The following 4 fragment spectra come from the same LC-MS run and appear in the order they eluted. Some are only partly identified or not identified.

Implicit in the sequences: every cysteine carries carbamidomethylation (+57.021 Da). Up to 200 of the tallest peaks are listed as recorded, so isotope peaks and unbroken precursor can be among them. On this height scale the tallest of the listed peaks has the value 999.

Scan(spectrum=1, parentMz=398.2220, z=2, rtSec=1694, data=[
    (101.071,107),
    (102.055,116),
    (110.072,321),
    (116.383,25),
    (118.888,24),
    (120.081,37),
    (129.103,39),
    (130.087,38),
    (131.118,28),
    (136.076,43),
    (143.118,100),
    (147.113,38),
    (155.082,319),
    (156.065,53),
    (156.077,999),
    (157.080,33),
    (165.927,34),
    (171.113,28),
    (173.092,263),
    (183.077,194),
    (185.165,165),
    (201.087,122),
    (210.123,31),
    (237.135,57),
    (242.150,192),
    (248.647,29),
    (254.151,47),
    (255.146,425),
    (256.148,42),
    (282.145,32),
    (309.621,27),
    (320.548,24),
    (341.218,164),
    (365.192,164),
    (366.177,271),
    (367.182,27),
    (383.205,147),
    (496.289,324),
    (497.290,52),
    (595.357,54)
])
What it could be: not identified

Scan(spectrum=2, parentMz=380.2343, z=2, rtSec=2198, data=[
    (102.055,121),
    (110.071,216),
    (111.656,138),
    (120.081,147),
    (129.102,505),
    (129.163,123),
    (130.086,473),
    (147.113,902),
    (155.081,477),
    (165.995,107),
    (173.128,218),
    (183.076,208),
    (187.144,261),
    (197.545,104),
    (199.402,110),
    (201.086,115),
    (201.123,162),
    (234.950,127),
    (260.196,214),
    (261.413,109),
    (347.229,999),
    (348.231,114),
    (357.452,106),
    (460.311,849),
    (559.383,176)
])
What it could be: {"EAVISLK": "95%"}
Bond coverage: 5 of 6
Order not shown by the fragments: E1-A2
Identified fragments:
347.229  y3
147.113  y1
460.311  y4
129.102  y1-H2O
130.086  y1-NH3
173.128  int(IS-CO)
260.196  y2
183.076  b2-H2O
559.383  y5
201.123  int(IS)
102.055  a1
201.086  b2
348.231  y3 isotope

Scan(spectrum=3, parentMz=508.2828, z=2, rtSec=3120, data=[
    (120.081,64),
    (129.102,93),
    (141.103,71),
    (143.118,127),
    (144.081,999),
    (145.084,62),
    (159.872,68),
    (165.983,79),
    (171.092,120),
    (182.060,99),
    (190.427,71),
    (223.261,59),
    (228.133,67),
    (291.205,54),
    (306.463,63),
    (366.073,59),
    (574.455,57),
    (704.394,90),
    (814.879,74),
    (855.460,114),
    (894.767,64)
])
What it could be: no confident match

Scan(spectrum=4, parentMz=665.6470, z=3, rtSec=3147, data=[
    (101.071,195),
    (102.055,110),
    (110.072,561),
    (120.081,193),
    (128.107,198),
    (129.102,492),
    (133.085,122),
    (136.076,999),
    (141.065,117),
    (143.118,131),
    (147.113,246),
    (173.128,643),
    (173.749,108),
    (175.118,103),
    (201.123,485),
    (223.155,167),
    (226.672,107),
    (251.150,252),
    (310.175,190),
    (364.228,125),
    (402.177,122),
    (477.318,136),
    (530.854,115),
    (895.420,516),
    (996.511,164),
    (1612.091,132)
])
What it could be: unassigned

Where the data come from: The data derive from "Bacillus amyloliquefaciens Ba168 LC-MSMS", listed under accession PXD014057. The sample was taken from Bacillus amyloliquefaciens. The sample: strain: Ba168 (CGMCC 6462); material: culture supernatant proteins; medium: inorganic nitrogen medium (glucose, ammonium sulfate); time: 72 h; extract: ammonium sulfate precipitate, tryptic digest. Proteins were subjected to digestion with trypsin. These spectra were measured on Q Exactive.